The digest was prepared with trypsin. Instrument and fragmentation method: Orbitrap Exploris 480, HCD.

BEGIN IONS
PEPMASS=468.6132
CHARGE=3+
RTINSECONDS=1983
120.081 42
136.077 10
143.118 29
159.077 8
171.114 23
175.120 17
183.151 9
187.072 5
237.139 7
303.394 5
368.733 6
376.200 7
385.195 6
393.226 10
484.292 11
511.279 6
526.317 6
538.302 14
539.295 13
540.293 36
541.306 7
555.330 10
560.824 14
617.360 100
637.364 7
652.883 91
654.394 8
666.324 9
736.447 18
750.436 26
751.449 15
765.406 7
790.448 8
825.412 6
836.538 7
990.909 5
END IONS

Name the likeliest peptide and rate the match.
{"VALVRDPLFFAR": "99%"}

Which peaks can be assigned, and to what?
{"120.081": "imm(F)", "143.118": "a2", "171.114": "b2", "175.120": "y1", "376.200": "y3-NH3", "393.226": "y3", "484.292": "internal LVRD", "511.279": "y8^2", "540.293": "y4", "560.824": "y9^2", "617.360": "y10^2", "637.364": "b6-NH3", "652.883": "y11^2", "654.394": "b6", "750.436": "y6", "751.449": "b7"}

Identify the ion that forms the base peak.
At m/z 617.360: y10^2, corresponding to the last 10 residues (LVRDPLFFAR), charge 2+.